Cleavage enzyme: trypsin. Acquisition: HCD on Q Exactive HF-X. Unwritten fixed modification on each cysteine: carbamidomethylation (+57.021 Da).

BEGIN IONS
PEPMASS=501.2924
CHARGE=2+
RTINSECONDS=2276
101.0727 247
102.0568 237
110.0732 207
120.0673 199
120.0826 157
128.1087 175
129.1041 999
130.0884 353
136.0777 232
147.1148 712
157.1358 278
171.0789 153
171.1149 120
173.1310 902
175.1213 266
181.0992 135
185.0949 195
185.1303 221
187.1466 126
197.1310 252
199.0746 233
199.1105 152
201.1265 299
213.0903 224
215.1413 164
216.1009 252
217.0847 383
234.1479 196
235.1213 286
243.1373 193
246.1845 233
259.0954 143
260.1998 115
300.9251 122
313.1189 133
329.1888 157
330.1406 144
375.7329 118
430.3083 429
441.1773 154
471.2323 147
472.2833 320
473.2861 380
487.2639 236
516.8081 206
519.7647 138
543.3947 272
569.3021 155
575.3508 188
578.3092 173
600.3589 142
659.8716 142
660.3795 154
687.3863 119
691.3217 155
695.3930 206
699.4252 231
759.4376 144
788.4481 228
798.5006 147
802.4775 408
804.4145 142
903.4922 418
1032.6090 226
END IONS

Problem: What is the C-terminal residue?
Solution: Lysine, symbol K.

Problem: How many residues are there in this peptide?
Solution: The peptide has 9 residues.

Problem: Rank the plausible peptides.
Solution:
  ESNQIALVK (firm)

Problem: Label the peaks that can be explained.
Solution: immonium Q at 101.07 | a1 at 102.06 | y1-H2O at 129.10 | y1-NH3 at 130.09 | y1 at 147.11 | b2-H2O at 199.07 | b2 at 217.08 | y2 at 246.18 | b3-H2O at 313.12 | y4 at 430.31 | b4-H2O at 441.18 | y5 at 543.39